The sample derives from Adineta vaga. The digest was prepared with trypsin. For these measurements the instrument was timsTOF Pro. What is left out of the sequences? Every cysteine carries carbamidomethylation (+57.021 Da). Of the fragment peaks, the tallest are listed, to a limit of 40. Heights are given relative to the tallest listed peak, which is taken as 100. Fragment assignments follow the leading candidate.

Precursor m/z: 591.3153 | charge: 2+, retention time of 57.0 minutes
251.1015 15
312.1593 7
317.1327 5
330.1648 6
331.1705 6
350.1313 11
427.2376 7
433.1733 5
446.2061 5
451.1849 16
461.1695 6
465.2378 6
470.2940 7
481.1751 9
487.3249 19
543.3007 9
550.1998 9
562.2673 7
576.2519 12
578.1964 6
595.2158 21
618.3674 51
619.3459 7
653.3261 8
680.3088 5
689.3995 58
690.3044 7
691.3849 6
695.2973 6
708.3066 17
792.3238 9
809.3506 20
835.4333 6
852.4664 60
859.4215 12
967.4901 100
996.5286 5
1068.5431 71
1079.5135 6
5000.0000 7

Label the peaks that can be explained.
m/z 487.3249: y4
m/z 618.3674: y5 +M
m/z 689.3995: y6 +A
m/z 852.4664: y7 +Y
m/z 967.4901: y8 +D
m/z 1068.5431: y9 +T
m/z 330.1648: b3 +LTD
m/z 695.2973: b6 +YAM
m/z 809.3506: b7 +N
m/z 470.2940: y4-17
m/z 835.4333: y7-17
m/z 312.1593: b3-18
m/z 792.3238: b7-17
m/z 451.1849: TDYA internal
m/z 481.1751: DYAM internal

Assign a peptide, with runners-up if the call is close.
LTDYAMNILK
Probability correct: 0.99
Also possible: nothing close